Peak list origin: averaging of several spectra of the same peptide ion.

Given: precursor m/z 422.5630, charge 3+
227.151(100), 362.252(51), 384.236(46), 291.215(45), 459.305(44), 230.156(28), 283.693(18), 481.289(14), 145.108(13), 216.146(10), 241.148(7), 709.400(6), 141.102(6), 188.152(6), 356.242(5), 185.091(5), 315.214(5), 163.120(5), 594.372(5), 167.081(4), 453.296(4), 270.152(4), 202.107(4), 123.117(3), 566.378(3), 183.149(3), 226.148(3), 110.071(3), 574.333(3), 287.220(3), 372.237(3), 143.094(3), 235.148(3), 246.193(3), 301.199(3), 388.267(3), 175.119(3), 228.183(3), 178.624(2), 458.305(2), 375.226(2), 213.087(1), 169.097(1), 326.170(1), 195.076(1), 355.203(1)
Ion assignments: 291.215 is y1+ +K[+144.1021], 362.252 is y2+ +A, 459.305 is y3+ +P, 230.156 is y3++, 574.333 is y4+ +D, 216.146 is b1+ +[+144.1021]-A, 315.214 is b2+ +V, 384.236 is b3-H3PO4+, 481.289 is b4-H3PO4+, 594.372 is b5-H3PO4+, 709.400 is b6-H3PO4+, 188.152 is a1+, 287.220 is a2+, 141.102 is int PA-CO, 169.097 is int PA, 185.091 is int DP-CO, 213.087 is int DP, 326.170 is int PLD, 145.108 is tag ion
Possible identities:
1) [+144.1021]-AVS[+79.9663]PLDPAK[+144.1021] 99%
Elemental formula: C48[13C]6H93N12[15N]2O18P; Share of listed intensity explained: 60%; Protein: AT-rich interactive domain-containing protein 5B (Arid5b, Q8BM75); Residues: 1030-1038; Species: Mus musculus; Order taken from the database: S3-L5

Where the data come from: Sample origin: Mus musculus. Fragmentation = HCD.